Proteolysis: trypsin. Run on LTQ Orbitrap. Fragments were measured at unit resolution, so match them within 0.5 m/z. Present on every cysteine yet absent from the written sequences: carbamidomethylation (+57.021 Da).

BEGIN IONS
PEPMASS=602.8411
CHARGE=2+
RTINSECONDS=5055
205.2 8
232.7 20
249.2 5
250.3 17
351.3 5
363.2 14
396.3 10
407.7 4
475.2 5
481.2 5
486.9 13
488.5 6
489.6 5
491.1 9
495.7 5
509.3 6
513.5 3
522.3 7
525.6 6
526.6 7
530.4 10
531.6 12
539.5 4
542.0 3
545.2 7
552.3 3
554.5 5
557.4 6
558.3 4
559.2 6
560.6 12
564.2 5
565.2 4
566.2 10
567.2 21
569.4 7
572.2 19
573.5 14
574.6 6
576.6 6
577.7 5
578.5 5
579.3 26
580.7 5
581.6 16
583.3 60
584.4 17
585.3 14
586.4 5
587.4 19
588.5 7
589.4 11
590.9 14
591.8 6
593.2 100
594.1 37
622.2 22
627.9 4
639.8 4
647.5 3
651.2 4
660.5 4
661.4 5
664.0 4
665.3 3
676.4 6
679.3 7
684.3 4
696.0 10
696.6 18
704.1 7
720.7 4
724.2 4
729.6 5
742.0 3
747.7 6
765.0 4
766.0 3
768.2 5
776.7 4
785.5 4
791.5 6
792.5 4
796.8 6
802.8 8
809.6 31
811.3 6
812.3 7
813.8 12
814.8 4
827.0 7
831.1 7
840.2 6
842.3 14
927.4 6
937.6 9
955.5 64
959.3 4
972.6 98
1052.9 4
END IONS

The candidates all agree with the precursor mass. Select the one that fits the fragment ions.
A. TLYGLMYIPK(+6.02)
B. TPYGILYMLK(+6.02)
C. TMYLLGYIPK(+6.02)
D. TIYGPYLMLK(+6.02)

Selected: C, TMYLLGYIPK(+6.02).

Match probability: 99%
Matched peaks: a2 at 205.2, y2 at 250.3, y3 at 363.2, b3 at 396.3, a4 at 481.2, y8++ at 486.9, b4-H2O at 491.1, y5 at 583.3, y5 iso1 at 584.4, b5 at 622.2, y6 at 696.6, y7 at 809.6, b7 at 842.3, b8-H2O at 937.6, b8 at 955.5, y8 at 972.6